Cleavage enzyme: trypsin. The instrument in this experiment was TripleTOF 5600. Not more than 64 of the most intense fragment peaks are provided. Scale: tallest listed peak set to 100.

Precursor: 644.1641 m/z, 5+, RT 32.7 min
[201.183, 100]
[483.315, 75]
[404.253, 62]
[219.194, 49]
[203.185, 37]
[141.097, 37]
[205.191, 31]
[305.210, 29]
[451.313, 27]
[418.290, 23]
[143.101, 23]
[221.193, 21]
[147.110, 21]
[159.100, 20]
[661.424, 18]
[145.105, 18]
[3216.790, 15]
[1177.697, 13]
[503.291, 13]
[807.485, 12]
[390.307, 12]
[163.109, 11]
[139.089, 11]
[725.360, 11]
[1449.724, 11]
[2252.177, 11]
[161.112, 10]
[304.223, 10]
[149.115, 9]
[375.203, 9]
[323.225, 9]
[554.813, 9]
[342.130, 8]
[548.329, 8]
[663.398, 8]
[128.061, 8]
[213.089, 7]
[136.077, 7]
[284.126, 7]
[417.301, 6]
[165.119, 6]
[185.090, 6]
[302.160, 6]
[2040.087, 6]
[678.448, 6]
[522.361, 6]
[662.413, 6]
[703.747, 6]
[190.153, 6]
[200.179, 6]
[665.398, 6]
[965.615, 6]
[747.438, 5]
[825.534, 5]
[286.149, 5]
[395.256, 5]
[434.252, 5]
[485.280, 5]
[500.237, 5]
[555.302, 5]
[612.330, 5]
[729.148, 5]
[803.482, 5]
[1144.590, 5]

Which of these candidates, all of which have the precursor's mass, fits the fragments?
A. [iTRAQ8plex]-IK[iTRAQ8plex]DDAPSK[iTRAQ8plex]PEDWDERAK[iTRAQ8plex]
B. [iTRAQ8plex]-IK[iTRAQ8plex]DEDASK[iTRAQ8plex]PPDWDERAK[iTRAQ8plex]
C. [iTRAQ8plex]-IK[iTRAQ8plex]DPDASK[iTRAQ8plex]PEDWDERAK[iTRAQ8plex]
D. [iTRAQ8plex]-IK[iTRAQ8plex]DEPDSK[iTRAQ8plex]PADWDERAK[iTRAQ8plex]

[iTRAQ8plex]-IK[iTRAQ8plex]DPDASK[iTRAQ8plex]PEDWDERAK[iTRAQ8plex], option C. Matches among the b and y ions: 15 for A, 13 for B, 17 for C and 13 for D.

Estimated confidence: 99%
Ion assignments: y(1) at 451.313 | y(2) at 522.361 | y(3) at 678.448 | y(4) at 807.485 | y(4)(2+) at 404.253 | y(6)(2+) at 554.813 | y(7)(2+) at 612.330 | y(9) at 1449.724 | y(9)(2+) at 725.360 | y(12) at 2040.087 | y(14) at 2252.177 | b(1) at 418.290 | b(3) at 965.615 | b(3)(2+) at 483.315 | b(5) at 1177.697 | b(10)(3+) at 665.398 | b(11)(3+) at 703.747 | y(3)-NH3 at 661.424 | y(4)-H2O(2+) at 395.256 | a(1) at 390.307 | parent at 3216.790 | internal-PED at 342.130 | intact tag at 305.210